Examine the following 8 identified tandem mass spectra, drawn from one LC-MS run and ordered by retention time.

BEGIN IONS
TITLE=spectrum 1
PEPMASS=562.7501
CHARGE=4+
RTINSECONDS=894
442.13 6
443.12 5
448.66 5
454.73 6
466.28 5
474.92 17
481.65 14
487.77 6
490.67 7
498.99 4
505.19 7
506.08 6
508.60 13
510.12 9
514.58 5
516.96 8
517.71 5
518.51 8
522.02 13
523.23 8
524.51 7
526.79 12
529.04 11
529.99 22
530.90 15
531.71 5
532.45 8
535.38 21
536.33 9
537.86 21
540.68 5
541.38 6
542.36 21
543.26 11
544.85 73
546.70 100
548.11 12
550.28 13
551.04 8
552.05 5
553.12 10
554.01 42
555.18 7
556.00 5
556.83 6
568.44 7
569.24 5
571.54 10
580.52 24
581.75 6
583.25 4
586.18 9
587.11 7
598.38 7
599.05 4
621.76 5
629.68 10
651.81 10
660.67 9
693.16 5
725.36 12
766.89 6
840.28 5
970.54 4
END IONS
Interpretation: (tmt)-ETHM(ox)M(ox)GNEEETESHGLR (good)
Error: -1.0 ppm
Assignments: 474.92 b6++ | 660.67 b9++ | 725.36 b10++ | 651.81 b9-H2O++

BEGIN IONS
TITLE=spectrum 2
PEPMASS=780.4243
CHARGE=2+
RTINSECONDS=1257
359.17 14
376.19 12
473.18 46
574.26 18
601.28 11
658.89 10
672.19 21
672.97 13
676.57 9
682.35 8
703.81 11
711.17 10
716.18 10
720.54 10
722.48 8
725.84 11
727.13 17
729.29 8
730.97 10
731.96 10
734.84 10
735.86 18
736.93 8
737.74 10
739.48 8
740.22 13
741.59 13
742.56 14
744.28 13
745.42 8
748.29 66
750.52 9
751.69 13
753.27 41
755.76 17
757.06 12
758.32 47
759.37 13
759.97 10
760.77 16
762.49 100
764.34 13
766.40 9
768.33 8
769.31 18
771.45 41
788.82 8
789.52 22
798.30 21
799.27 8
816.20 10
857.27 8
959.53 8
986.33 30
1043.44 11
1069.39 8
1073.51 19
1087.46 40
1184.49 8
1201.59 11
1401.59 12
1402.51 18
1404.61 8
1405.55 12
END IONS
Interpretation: (tmt)-EQGGAGQETPK(tmt) (firm)
Error: -1.0 ppm
Assignments: 376.19 y1 | 473.18 y2 | 574.26 y3 | 959.53 y7 | 1073.51 y9 | 1201.59 y10 | 672.19 b5 | 729.29 b6 | 857.27 b7 | 986.33 b8 | 1087.46 b9 | 1184.49 b10 | 711.17 b6-H2O | 1069.39 b9-H2O | 359.17 b1 or y1-NH3 | 601.28 b4 or y10++ | 771.45 prec-H2O++

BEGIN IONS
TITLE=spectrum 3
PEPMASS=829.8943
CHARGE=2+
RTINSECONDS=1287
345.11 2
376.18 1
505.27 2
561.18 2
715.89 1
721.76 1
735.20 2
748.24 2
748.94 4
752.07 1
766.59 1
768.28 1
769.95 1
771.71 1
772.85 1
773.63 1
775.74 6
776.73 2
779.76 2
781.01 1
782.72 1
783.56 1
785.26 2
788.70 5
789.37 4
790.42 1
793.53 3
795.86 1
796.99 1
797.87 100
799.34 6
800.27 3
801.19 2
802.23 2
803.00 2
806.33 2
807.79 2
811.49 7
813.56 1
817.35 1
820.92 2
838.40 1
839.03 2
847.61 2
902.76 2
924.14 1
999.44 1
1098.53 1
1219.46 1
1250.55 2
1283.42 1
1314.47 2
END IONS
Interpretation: (tmt)-DSESM(ox)ETEEK(tmt) (good)
Error: -1.1 ppm
Species: Sus scrofa
Assignments: 820.92 prec-H2O++

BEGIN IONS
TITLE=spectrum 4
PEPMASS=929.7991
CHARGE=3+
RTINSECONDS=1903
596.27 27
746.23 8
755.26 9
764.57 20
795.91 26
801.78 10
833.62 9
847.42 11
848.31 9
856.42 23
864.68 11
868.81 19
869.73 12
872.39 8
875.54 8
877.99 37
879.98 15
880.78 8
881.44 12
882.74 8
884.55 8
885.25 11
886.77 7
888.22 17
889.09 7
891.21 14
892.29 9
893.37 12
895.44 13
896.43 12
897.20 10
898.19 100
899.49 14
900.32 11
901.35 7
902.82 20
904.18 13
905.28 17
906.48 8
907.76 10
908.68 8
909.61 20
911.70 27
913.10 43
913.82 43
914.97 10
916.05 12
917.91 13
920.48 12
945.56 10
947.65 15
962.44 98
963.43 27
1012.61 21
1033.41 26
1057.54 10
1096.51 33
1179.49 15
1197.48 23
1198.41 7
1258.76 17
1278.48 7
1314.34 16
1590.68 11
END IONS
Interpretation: (tmt)-NHDSSQPTTPSQSSAAPTPAPNLPR (good)
Error: -1.1 ppm
Assignments: 764.57 y7 | 962.44 y9 | 1033.41 y10 | 1278.48 y13 | 1590.68 y16 | 795.91 y16++ | 945.56 y19++ | 898.19 b6 | 1197.48 b9 | 755.26 b12++ | 877.99 b15++ | 913.10 b16++ | 1012.61 b18++ | 1258.76 b23++ | 847.42 y8-H2O | 1179.49 b9-H2O | 596.27 y5 or b3 | 746.23 b12-H2O++ or y7-H2O | 963.43 y9 13C | 1198.41 b9 13C

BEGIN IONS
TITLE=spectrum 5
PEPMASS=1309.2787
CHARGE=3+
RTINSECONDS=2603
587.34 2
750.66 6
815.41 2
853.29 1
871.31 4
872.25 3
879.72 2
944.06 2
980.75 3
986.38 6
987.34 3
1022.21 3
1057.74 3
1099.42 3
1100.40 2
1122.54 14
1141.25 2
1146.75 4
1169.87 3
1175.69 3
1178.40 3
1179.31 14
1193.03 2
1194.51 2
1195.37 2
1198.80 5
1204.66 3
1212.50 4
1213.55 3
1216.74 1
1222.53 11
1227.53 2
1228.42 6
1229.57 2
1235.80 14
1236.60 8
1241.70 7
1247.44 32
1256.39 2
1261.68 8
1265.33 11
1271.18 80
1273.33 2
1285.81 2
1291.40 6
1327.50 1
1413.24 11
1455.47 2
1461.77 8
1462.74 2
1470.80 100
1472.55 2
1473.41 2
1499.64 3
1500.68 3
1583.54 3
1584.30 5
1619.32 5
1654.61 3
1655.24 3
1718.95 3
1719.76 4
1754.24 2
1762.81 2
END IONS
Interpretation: (tmt)-K(tmt)APEDQEEDEEERAELNQPEDPEAAESSAGAP (firm)
Error: +3.0 ppm
Species: Sus scrofa
Assignments: 986.38 y11 | 1271.18 y24++ | 1122.54 b15++ | 1179.31 b16++ | 1235.80 b17++ | 1413.24 b20++ | 1470.80 b21++ | 1619.32 b24++ | 1247.44 b30+++ | 1212.50 y13-H2O | 1461.77 b21-H2O++ | 1222.53 b29-H2O+++ or b29-NH3+++ | 1265.33 b31-H2O+++ or b31-NH3+++ | 987.34 y11 13C

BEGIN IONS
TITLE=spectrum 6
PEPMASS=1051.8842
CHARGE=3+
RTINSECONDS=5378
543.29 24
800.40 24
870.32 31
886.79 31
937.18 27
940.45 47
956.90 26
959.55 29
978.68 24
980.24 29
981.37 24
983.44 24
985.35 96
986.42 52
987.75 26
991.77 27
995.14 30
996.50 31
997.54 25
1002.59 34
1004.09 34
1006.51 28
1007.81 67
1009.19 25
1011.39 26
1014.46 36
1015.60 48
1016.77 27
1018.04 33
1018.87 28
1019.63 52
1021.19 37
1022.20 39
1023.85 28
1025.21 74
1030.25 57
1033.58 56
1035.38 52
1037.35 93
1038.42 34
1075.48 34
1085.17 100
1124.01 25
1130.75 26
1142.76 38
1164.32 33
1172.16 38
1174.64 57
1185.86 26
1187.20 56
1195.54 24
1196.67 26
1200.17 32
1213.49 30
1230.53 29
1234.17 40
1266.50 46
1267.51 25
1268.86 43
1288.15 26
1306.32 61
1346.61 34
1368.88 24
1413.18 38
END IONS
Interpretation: (tmt)-VTLPDDDPIAWLELGDHPPGSVLSQPR (good)
Error: -1.2 ppm
Assignments: 940.45 y9 | 1037.35 y10 | 1174.64 y11 | 1346.61 y13 | 980.24 y18++ | 1085.17 y20++ | 1142.76 y21++ | 1200.17 y22++ | 800.40 y22+++ | 1306.32 y24++ | 1413.18 y26++ | 543.29 b3 | 870.32 b6 | 985.35 b7 | 1195.54 b9 | 1266.50 b10 | 1368.88 b24-H2O++ | 986.42 b7 13C | 1038.42 y10 13C | 1267.51 b10 13C

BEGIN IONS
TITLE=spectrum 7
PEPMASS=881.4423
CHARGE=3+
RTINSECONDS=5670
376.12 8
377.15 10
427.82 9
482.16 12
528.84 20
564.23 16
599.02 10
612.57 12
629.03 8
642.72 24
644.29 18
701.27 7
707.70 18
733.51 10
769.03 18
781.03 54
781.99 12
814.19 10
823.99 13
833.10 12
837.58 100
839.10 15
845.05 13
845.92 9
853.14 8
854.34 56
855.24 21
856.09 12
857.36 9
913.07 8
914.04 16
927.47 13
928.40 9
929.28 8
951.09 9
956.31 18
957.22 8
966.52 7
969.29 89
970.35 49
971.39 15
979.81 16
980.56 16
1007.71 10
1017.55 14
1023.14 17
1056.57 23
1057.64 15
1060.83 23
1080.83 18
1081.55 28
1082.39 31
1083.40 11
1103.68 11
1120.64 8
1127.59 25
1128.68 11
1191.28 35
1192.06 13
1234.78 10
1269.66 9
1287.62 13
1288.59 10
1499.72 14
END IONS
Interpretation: (tmt)-FPLNLLEAC(cam)SGEIDPQFGYSR (firm)
Error: +0.1 ppm
Species: Sus scrofa
Assignments: 482.16 y4 | 854.34 y7 | 427.82 y7++ | 969.29 y8 | 1082.39 y9 | 377.15 b1 | 701.27 b4 | 927.47 b6 | 1056.57 b7 | 1127.59 b8 | 1287.62 b9 | 781.03 b12++ | 837.58 b13++ | 1007.71 b16++ | 1191.28 b19++ | 1234.78 b20++ | 1269.66 b9-H2O | 855.24 y7 13C | 928.40 b6 13C | 970.35 y8 13C | 1057.64 b7 13C | 1083.40 y9 13C | 1128.68 b8 13C | 1288.59 b9 13C

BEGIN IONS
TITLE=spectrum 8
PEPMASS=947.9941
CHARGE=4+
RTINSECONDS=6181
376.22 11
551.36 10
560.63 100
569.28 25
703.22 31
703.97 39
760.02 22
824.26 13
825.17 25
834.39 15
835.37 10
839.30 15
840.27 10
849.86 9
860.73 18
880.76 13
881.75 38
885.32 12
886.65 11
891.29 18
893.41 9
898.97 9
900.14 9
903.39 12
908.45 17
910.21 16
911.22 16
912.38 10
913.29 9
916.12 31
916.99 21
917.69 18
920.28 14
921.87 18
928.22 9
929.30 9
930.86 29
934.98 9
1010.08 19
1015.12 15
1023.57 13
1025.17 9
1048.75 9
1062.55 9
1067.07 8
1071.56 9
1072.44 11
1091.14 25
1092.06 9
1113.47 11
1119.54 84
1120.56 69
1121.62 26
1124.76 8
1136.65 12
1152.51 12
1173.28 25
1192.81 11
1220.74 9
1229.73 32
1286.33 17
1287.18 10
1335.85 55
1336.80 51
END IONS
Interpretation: (tmt)-ATVFSVEQENALELADAYYLGGVPPDQLPPSLR (good)
Error: -1.0 ppm
Assignments: 569.28 y5 | 1119.54 y10 | 560.63 y10++ | 886.65 y16++ | 921.87 y17++ | 1015.12 y19++ | 1071.56 y20++ | 1192.81 y22++ | 834.39 b6 | 1091.14 b18++ | 1286.33 b22++ | 1335.85 b23++ | 908.45 y8-NH3 | 835.37 b6 13C | 1120.56 y10 13C

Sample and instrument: Origin (species): Sus scrofa domesticus. Sample details: material: lung tissue; tmt mix: control and hydrogen sulfide inhalation lung samples; fraction: fraction 4. Peptides were generated by digestion with trypsin. The mass spectrometer used was Orbitrap Fusion Lumos, with CID as the fragmentation method. MS2 resolution: low (0.5 m/z tolerance).